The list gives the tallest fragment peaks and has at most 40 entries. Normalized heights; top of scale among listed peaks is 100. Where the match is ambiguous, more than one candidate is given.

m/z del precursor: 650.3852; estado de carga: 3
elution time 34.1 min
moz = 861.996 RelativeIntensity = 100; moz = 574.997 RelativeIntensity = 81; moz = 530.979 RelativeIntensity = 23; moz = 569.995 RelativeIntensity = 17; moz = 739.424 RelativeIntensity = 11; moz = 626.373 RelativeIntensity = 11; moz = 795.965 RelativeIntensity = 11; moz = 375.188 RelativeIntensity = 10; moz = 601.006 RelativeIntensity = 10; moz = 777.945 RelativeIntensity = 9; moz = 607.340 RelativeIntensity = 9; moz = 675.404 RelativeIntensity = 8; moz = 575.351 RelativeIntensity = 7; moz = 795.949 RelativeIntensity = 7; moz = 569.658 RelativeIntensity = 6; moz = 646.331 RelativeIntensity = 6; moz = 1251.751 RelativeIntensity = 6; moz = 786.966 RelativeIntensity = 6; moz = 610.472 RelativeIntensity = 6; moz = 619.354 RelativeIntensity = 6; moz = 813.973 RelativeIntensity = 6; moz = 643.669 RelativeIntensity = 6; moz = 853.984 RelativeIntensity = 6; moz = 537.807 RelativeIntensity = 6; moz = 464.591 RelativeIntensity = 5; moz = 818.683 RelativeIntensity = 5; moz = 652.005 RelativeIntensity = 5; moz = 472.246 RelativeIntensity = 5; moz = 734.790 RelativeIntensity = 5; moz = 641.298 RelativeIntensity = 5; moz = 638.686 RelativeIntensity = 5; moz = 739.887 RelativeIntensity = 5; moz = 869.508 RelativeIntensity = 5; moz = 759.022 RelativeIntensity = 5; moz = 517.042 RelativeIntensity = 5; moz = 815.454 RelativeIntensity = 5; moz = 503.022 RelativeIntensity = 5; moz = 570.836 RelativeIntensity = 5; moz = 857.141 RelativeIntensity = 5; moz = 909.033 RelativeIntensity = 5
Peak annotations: 375.188 [y3 +ELN]; 472.246 [y4 +P]; 869.508 [y8]; 777.945 [y16^2+]; 861.996 [y18^2+ +PA]; 574.997 [y18^3+]; 909.033 [b19^2+]; 575.351 [y11-18^2+]; 675.404 [y14-17^2+]
Best candidate: IIPASTGAAKAVGKVIPELN
Probability correct: 0.90
Formula: C88H153N23O26 | Intensity explained: 51% | Backbone bonds with an ion: 6 of 19 | Observed mass: 1948.134 Da | Stretches of unproven order: P3-A4, S5-V12, G13-I16, E18-L19

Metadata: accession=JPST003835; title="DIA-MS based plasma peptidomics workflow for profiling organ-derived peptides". The biological material was derived from Mus musculus. Sample details: material: liver; extract: endogenous peptide extract. No protease was added before measurement. Recorded on timsTOF HT.